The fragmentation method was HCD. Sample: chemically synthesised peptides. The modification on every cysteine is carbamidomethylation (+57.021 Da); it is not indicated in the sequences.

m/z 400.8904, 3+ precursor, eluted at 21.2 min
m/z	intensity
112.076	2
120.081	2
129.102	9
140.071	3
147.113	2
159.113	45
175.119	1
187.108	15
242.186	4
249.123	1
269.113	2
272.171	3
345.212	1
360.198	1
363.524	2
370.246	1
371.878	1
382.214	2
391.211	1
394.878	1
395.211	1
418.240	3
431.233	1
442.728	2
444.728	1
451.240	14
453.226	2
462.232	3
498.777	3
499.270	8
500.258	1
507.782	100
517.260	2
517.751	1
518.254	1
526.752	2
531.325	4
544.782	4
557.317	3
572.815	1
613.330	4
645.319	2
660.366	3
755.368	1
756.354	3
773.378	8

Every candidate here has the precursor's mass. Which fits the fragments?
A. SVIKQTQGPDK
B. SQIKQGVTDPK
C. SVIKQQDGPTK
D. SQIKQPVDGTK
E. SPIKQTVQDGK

Answer: C, SVIKQQDGPTK. A count of matched b and y ions gives 7 for A, 2 for B, 9 for C, 2 for D and 3 for E.

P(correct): 0.99
Labelled peaks:
507.782 y9 2+
159.113 a2
187.108 b2
451.240 y8 2+
129.102 y1-H2O
773.378 y7
499.270 y9-NH3 2+
242.186 internal IK
557.317 y10 2+
498.777 y9-H2O 2+
756.354 y7-NH3
517.260 y5
645.319 y6
147.113 y1
442.728 y8-NH3 2+
395.211 parent-NH3 3+
371.878 y10 3+
391.211 b7-H2O 2+
755.368 y7-H2O
345.212 y3
370.246 internal IKQ